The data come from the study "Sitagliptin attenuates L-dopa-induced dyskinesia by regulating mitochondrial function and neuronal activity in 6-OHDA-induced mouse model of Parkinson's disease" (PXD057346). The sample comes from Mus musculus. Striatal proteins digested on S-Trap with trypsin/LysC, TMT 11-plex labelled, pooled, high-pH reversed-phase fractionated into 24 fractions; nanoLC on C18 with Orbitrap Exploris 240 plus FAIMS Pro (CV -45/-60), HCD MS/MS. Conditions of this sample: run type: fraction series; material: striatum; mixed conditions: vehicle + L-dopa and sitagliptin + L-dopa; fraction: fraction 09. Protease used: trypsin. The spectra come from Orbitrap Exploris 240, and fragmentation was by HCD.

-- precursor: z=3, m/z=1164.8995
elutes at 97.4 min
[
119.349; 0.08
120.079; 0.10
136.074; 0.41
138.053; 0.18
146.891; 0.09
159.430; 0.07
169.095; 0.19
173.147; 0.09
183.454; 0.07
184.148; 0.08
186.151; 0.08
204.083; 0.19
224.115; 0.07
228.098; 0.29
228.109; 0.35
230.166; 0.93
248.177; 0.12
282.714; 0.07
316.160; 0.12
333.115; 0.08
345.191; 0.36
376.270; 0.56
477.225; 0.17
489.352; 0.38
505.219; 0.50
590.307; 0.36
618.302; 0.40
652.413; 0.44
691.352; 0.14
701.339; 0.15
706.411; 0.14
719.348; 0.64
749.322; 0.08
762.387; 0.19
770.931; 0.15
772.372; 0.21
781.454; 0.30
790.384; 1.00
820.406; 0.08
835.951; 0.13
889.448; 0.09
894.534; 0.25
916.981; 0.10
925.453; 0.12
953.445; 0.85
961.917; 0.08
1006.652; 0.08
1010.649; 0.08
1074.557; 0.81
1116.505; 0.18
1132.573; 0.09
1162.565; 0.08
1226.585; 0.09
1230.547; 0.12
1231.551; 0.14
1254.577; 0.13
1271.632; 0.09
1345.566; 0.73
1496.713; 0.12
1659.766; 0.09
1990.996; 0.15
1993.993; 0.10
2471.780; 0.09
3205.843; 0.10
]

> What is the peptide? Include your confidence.
* [+229.1629]-DC[+57.0215]LTAYYNDPAFYEEC[+57.0215]K[+229.1629]LEYLK[+229.1629] - 0.99

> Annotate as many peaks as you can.
b5 at 790.384, tag ion at 230.166, b6 at 953.445, y13++ at 1074.557, b9 at 1345.566, b4 at 719.348, y1 at 376.270, b2 at 505.219, y3 at 652.413, Imm-Y at 136.074, b3 at 618.302, y2 at 489.352, a3 at 590.307, b1 at 345.191, y4 at 781.454, y5 at 894.534, b5-H2O at 772.372, int(PA) at 169.095, a5 at 762.387, b7 at 1116.505, a2 at 477.225, b4-H2O at 701.339, y8++ at 770.931, a4 at 691.352, y7++ at 706.411, b8 M+1 at 1231.551, int(PAF) at 316.160, b8 at 1230.547, a6 at 925.453, Imm-F at 120.079, y10++ at 916.981

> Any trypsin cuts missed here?
The number of missed sites is 1: after K17.

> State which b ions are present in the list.
b1, b2, b3, b4, b5, b6, b7, b8 and b9.

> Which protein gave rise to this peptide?
COX assembly mitochondrial protein homolog (Cmc1, Q9CPZ8), residues 62 to 83.